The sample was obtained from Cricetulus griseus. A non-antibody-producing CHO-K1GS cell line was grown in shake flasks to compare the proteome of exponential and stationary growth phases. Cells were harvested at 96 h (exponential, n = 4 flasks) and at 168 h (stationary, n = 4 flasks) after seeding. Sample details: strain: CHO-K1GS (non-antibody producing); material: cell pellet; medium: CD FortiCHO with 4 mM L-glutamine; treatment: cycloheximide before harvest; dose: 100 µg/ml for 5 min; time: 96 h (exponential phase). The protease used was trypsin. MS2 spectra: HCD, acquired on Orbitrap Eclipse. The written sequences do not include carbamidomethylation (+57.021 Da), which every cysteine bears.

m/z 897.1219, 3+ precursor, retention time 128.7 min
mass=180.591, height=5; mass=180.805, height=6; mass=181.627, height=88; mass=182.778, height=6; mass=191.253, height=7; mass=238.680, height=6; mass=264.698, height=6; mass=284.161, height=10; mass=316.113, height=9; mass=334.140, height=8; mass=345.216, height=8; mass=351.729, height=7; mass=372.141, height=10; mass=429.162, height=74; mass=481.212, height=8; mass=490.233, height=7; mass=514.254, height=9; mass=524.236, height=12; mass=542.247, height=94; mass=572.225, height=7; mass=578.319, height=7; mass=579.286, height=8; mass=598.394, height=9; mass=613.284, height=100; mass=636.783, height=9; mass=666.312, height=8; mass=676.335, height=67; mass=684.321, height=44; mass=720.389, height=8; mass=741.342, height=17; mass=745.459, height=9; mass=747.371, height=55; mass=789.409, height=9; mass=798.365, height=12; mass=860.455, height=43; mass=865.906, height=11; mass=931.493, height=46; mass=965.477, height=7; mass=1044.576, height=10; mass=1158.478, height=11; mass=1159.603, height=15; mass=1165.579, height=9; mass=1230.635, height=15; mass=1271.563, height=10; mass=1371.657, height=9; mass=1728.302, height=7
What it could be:
1. TSLYLAASASAEFFADIALAPMEATK [probable, 90%]
Monoisotopic mass: 2688.3357 Da
Mass error: +3.0 ppm
Explained intensity: 34%
Bonds covered: 11 of 25
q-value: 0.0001
Neutral mass: 2688.344 Da
Order taken from the database: T1-L5, S8-E12, M22-K26
Marked peaks: 284.161 b3-H2O | 334.140 int(FAD) | 481.212 int(FFAD) | 578.319 b5 | 579.286 y5 | 676.335 y6 | 720.389 b7 | 747.371 y7 | 789.409 b8-H2O | 860.455 y8 | 931.493 y9 | 1044.576 y10 | 1159.603 y11 | 1165.579 b12 | 1230.635 y12